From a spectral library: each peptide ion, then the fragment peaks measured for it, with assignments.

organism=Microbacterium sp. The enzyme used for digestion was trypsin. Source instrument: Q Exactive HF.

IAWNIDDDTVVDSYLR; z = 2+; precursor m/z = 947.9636
    132.0812 10%
    136.0751 2% Imm-Y
    157.1340 9% a2+
    158.0932 2% y1-NH3+
    159.0919 100% Imm-W
    159.1069 4%
    175.1195 17% y1+
    183.1131 2%
    185.1281 14% b2+
    187.0873 7%
    197.1281 3%
    200.1402 8% internal-NI-CO
    214.0990 4%
    228.1354 3% internal-NI
    254.1500 3%
    256.9514 2%
    258.1234 8% internal-AW
    273.1359 3% internal-WN-CO
    284.1013 14%
    288.2066 2% y2+
    301.1289 29% internal-WN
    369.1953 3%
    371.2075 7% b3+
    372.1664 9% internal-AWN
    412.2545 3%
    414.2118 3% internal-WNI
    416.2527 7%
    440.2306 7%
    468.2246 2% b4-NH3+
    485.2522 15% b4+
    538.3002 25% y4+
    599.3439 2%
    653.3323 13% y5+
    654.3261 2%
    752.3932 18% y6+
    851.4632 8% y7+
    952.5106 12% y8+
    1067.5372 4% y9+
    1068.5369 13%
    1182.5598 12% y10+
    1183.5737 15%
    1280.5741 3% y11-NH3+
    1297.6022 32% y11+
    1298.5955 60%
    1410.6906 8% y12+
    1411.6718 22%
    1508.6914 3%
    1524.7385 8% y13+
    1525.7190 26%
Posterior probability: 0.99

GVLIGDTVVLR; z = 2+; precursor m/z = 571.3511
    84.0449 4%
    84.0813 5%
    86.0971 100% Imm-L/I
    101.0712 2%
    102.0553 1%
    110.0713 4%
    112.0868 1% Imm-R-NH3
    115.0866 1%
    120.0808 4%
    129.1025 37% a2+
    130.0864 4%
    136.0760 10%
    140.0705 1%
    141.1016 1%
    143.1180 1% internal-IG-CO
    145.0971 1%
    147.1130 21%
    155.1181 1%
    157.0971 24% b2+
    157.1329 1%
    158.0927 2% y1-NH3+
    169.0971 2%
    169.1341 2%
    171.1118 3% internal-IG
    173.1289 1% internal-TV-CO
    175.1191 21% y1+
    183.1493 39%
    185.0912 1%
    185.1284 2%
    187.0728 1%
    199.1805 21% internal-LI-CO
    201.1232 1% internal-TV
    211.1444 75%
    212.7906 2%
    213.1609 1% internal-VL
    225.1598 11%
    226.1184 2%
    227.1758 6% internal-LI
    228.1345 1%
    244.1294 4%
    262.1399 36%
    270.1813 44% b3+
    286.1398 1% internal-IGD
    288.2039 5% y2+
    299.2079 1%
    310.2128 25%
    325.1847 1%
    327.2032 3%
    343.2003 2% y6-NH3++
    355.2710 1%
    361.2085 72%
    368.2293 5%
    387.2724 1% y3+
    425.2391 29%
    443.2528 6%
    474.2920 8%
    486.3405 3% y4+
    553.3396 6%
    587.3891 20% y5+
    702.4128 8% y6+
    741.4282 2% y7-H2O+
    759.4373 74% y7+
    858.5240 1%
    872.5197 33% y8+
    957.5813 1%
    985.6103 8% y9+
    1108.6117 2%
Posterior probability: 0.99